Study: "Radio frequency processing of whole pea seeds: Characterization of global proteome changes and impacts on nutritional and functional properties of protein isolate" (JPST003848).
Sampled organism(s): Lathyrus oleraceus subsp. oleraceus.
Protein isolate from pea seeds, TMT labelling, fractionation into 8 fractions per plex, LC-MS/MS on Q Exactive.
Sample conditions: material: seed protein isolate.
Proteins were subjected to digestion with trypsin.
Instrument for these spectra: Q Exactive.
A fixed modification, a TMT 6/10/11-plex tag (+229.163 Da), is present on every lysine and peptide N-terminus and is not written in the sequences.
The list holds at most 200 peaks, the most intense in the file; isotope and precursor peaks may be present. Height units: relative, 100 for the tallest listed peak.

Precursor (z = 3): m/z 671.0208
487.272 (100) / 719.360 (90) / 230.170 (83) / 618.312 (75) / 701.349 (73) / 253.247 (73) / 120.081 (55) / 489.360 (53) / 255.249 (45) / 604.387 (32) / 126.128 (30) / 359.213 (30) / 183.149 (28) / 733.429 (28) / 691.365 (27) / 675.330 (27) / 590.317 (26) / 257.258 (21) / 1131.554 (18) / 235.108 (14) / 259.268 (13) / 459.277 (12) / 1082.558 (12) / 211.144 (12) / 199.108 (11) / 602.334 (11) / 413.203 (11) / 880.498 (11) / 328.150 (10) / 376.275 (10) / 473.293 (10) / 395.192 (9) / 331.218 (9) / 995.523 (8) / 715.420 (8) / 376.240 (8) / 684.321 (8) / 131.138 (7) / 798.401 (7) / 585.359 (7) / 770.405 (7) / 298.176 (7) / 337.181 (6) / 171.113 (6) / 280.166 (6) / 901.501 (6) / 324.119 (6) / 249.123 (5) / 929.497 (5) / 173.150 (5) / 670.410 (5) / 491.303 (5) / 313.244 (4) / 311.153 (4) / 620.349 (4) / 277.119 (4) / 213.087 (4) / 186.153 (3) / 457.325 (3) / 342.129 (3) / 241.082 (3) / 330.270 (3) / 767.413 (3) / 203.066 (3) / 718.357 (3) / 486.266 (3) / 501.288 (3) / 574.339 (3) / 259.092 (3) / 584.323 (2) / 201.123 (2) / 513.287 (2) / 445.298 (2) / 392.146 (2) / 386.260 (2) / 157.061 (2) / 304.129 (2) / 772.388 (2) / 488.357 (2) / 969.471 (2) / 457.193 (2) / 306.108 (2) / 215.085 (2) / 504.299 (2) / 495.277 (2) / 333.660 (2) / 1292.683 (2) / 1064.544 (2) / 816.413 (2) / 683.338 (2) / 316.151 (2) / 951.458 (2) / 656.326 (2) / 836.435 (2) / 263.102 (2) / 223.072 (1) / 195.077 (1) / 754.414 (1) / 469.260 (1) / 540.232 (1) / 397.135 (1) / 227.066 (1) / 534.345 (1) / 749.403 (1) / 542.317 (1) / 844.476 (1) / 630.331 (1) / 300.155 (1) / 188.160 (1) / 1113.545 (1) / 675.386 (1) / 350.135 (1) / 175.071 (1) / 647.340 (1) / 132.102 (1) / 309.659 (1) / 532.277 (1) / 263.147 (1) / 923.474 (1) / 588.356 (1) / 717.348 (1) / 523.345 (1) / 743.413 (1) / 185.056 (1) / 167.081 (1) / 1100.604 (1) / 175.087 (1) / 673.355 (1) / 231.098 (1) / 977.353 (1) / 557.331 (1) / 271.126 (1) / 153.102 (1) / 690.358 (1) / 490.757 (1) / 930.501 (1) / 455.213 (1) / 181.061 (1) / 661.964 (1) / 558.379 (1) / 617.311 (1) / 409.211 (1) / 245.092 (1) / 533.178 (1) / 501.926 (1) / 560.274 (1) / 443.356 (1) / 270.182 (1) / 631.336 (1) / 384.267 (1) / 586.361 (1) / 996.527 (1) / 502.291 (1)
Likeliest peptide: EQMTPLSDFEDKI
Confidence: 0.50
Alternative assignments: EQMTPLSDFEDKL - 0.50
The sequence fits with Ile and with Leu.
Precursor neutral mass: 2010.041 Da
Fragment annotation, assuming the first: 487.272 is b2 | 719.360 is b4 | 230.170 is intact tag | 618.312 is b3 | 701.349 is b4-H2O | 120.081 is immonium F | 489.360 is y2 | 604.387 is y3 | 126.128 is reporter ion | 359.213 is b1 | 183.149 is int(PL-CO) | 733.429 is y4 | 691.365 is a4 | 590.317 is a3 | 1131.554 is b8 | 235.108 is int(DF-CO) | 459.277 is a2 | 1082.558 is y7 | 211.144 is int(PL) | 199.108 is int(TP) | 602.334 is int(EDK) | 413.203 is int(PLSD) | 880.498 is y5 | 473.293 is int(DK) | 331.218 is a1 | 995.523 is y6 | 715.420 is y4-H2O | 131.138 is reporter ion | 798.401 is b5-H2O | 298.176 is int(PLS) | 171.113 is int(TP-CO) | 280.166 is int(PLS-H2O) | 901.501 is a6 | 249.123 is int(FE-CO) | 929.497 is b6 | 277.119 is int(FE) | 203.066 is int(SD) | 584.323 is int(EDK-H2O) | 201.123 is int(LS) | 445.298 is int(DK-CO) | 392.146 is int(DFE) | 1292.683 is y9 | 1064.544 is y7-H2O | 816.413 is b5 | 316.151 is int(LSD) | 263.102 is int(DF) | 469.260 is b2-H2O | 749.403 is int(FEDK) | 1113.545 is b8-H2O | 350.135 is int(SDF) | 175.071 is int(SD-CO) | 132.102 is y1 | 185.056 is int(SD-H2O) | 930.501 is b6 isotope | 560.274 is int(PLSDF) | 996.527 is y6 isotope